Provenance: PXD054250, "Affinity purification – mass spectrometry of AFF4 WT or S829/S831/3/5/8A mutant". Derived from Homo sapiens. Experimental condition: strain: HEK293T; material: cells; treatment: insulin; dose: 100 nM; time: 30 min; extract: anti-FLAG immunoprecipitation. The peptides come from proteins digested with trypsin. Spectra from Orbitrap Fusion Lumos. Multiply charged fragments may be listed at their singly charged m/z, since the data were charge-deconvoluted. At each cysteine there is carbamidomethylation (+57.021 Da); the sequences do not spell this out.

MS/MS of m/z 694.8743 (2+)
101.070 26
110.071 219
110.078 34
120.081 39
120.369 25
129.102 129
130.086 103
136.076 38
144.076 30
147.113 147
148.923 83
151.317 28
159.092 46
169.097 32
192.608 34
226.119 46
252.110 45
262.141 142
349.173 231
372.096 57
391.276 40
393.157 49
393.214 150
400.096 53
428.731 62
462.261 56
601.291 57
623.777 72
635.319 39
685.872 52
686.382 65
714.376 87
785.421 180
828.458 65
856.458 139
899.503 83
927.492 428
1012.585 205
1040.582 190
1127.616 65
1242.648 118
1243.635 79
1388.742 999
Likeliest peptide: RSEVELAAALSDK - 99%
Chemical formula: C58H101N17O22; Precursor mass error: +2.4 ppm; Bond coverage: 8 of 12; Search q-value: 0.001; Source protein: Lamin-B2 (LMNB2, Q03252); Neutral mass: 1387.734 Da; Order not shown by the fragments: R1-E5
What each peak is: y1-H2O = 129.102, y1-NH3 = 130.086, y1 = 147.113, y2 = 262.141, y3 = 349.173, b7++ = 393.214, b8++ = 428.731, y4 = 462.261, b5 = 601.291, parent-H2O++ = 685.872, b6 = 714.376, b7 = 785.421, a8 = 828.458, b8 = 856.458, y9-H2O = 899.503, b9 = 927.492, a10 = 1012.585, b10 = 1040.582, b11 = 1127.616, b12 = 1242.648, parent = 1388.742